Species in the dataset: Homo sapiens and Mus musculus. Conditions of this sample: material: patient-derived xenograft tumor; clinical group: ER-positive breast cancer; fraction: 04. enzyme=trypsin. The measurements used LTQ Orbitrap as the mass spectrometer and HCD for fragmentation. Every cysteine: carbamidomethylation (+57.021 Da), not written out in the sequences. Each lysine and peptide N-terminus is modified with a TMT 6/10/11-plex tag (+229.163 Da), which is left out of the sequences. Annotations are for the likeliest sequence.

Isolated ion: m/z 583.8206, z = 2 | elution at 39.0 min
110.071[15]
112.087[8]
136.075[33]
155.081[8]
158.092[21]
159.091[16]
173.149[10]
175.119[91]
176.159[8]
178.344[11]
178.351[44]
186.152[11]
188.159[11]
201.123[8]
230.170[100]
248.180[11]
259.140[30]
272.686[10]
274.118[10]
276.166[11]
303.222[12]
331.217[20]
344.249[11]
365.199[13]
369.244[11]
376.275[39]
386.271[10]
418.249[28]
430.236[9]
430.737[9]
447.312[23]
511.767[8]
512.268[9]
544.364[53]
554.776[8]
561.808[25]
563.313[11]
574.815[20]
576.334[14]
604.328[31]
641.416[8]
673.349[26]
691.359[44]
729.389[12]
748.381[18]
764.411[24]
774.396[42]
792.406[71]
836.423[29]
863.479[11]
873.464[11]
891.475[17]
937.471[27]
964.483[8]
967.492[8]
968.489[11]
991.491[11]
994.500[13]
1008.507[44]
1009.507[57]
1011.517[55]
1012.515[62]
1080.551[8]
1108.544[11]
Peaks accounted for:
175.119,y1
276.166,y2
563.313,y5
836.423,y7
331.217,b1
418.249,b2
604.328,b3
691.359,b4
792.406,b5
891.475,b6
158.092,y1-NH3
259.140,y2-NH3
673.349,b4-H2O
774.396,b5-H2O
873.464,b6-H2O
303.222,a1
576.334,a3
764.411,a5
863.479,a6
574.815,prec-H2O^2+
112.087,immonium R-NH3
159.091,immonium W
230.170,intact tag
Leading candidate: TSWSTVTR
Assignment confidence: firm
Mods: only the fixed ones
Chemical formula: C48[13C]4H84N13[15N]O16
Theoretical neutral mass: 1165.6294 Da
Share of listed intensity explained: 47%
Backbone bonds with an ion: 7 of 7
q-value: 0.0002
Precursor neutral mass: 1165.627 Da